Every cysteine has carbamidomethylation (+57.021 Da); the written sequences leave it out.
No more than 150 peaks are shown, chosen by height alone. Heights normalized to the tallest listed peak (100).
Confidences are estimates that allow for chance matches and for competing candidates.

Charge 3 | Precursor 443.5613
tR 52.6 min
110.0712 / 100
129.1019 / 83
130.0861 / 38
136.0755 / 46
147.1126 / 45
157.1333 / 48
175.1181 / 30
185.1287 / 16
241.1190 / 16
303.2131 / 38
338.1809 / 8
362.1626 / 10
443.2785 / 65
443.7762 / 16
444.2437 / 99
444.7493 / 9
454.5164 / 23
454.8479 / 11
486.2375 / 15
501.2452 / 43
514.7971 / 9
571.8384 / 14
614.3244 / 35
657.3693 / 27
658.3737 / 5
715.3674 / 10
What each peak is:
  136.0755 immonium Y
  175.1181 y1
  338.1809 y2
  486.2375 b5
  501.2452 y3
  614.3244 y4
  715.3674 y5
Top candidate: RASGNQTLYYR [99%]
Precursor error: -0.9 ppm
Share of listed intensity explained: 22%
Cleavages seen: 6 of 10
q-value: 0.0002
Protein match: Inactive transglutaminase fused to 7 transmembrane helices (PP_2331, Q88KF9)
Location: 103-113
Order not shown by the fragments: R1-N5

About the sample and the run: Species sampled: Pseudomonas putida KT2440. The sample: strain: PaW85 (KT2440 isogenic); material: whole cells; genotype: wild type; medium: M9 glucose + casamino acids; time: mid-log phase. Cleaved with trypsin. Measured on LTQ Orbitrap XL.